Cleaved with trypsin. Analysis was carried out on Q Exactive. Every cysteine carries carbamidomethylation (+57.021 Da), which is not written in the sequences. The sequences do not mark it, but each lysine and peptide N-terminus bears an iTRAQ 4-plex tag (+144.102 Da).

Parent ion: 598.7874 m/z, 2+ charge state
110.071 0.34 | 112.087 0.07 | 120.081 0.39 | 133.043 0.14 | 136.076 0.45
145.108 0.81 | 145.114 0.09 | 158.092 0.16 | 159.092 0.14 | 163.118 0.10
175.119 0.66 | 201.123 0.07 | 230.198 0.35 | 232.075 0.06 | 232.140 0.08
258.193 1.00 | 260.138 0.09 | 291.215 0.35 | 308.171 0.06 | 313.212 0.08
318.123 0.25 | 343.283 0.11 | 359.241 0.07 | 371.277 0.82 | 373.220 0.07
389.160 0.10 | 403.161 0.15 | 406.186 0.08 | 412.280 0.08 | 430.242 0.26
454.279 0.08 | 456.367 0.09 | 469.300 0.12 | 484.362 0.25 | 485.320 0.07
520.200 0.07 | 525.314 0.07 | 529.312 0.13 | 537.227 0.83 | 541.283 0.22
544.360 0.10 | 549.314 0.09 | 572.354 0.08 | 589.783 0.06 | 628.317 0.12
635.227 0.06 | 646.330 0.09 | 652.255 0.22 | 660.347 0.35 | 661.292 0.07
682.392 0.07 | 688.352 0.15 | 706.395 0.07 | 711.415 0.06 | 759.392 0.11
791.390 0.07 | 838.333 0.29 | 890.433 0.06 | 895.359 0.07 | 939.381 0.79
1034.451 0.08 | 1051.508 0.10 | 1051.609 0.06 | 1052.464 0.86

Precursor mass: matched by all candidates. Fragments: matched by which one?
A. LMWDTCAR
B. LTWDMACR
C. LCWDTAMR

Result: B, LTWDMACR. Counting the matched b and y ions gives 5 for A, 10 for B and 3 for C.

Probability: 99%
Peak assignments: 112.09 = imm R-17 | 133.04 = imm C(cam) | 145.11 = tag ion | 158.09 = y_1-17 | 159.09 = imm W | 175.12 = y_1 | 230.20 = a_1 | 232.08 = int. AC | 258.19 = b_1 | 318.12 = y_2-17 | 359.24 = b_2 | 389.16 = y_3-17 | 403.16 = int. TWD | 406.19 = y_3 | 520.20 = y_4-17 | 537.23 = y_4 | 589.78 = parent-18^2 | 635.23 = y_5-17 | 652.26 = y_5 | 660.35 = b_4 | 791.39 = b_5 | 838.33 = y_6 | 939.38 = y_7